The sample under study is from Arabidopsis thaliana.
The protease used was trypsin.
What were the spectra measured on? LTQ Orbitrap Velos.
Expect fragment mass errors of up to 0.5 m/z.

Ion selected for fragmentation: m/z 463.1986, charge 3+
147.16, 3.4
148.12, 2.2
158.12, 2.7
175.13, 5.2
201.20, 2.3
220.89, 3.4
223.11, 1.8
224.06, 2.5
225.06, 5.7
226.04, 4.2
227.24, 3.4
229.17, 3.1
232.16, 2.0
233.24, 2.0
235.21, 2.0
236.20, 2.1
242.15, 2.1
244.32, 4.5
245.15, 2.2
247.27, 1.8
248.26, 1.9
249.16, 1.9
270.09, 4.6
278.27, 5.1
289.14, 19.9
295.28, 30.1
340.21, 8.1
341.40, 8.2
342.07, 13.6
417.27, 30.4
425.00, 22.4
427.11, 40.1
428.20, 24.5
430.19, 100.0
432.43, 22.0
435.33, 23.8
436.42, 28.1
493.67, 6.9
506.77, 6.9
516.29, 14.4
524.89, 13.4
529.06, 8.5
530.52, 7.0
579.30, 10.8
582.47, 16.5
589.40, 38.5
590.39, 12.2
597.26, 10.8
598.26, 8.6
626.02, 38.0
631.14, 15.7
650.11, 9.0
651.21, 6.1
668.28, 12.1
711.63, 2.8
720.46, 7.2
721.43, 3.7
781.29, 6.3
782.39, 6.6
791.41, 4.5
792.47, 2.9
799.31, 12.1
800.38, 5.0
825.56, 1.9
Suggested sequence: HSDQEAMHYGGR (prob. 0.99)
PTMs: none; Mass error: +0.3 ppm; Bond coverage: 9 of 11; Neutral mass: 1386.574 Da
Ions assigned:
m/z 175.13: y1
m/z 232.16: y2
m/z 289.14: y3
m/z 589.40: y5
m/z 295.28: y5^2
m/z 720.46: y6
m/z 791.41: y7
m/z 524.89: y9^2
m/z 582.47: y10^2
m/z 626.02: y11^2
m/z 225.06: b2
m/z 340.21: b3
m/z 597.26: b5
m/z 668.28: b6
m/z 799.31: b7
m/z 158.12: y1-17
m/z 781.29: b7-18
m/z 590.39: y5 13C
m/z 721.43: y6 13C
m/z 792.47: y7 13C
m/z 800.38: b7 13C